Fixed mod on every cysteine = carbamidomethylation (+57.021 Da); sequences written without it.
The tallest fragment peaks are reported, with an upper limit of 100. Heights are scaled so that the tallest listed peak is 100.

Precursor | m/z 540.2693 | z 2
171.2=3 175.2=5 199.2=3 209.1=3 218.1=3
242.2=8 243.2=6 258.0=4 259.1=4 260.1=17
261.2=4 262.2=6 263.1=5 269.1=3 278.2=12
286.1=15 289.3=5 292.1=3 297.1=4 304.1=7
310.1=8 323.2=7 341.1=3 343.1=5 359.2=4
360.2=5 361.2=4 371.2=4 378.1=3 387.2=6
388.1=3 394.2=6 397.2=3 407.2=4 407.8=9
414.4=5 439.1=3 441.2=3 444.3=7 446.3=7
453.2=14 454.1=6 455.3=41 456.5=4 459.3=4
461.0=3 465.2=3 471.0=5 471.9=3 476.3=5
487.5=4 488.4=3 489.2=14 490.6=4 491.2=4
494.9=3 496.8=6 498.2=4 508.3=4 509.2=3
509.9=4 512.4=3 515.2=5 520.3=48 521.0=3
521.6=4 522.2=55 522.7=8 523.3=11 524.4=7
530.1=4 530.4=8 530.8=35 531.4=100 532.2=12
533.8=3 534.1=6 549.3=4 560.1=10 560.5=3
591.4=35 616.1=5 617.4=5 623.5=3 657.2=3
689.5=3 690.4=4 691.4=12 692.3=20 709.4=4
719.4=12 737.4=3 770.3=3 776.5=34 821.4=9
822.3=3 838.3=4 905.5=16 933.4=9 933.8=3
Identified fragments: 310.1 = y2 | 520.3 = y4 | 591.4 = y5 | 719.4 = y6 | 776.5 = y7 | 905.5 = y8 | 453.2 = y8(2+) | 304.1 = b3 | 489.2 = b5 | 560.1 = b6 | 770.3 = b8 | 933.4 = b9 | 286.1 = b3-18 | 343.1 = b4-18 | 531.4 = precursor-18(2+)
Peptide candidates: {"SSEGQAPLYK": "99%"}
Modified residues: none | Theoretical neutral mass: 1078.5295 Da | Precursor error: -5.0 ppm | Protein: Uncharacterized protein (AB1Y20_007191, A0AB34ITT5) | Location: 163-172 | Species: Prymnesium parvum | Measured neutral mass: 1078.524 Da

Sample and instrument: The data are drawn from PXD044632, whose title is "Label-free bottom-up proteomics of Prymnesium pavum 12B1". Origin (species): Prymnesium parvum. Protein digestion was performed with trypsin. Fragmentation: CID; instrument: Orbitrap Fusion. Fragments were measured at unit resolution, so match them within 0.5 m/z.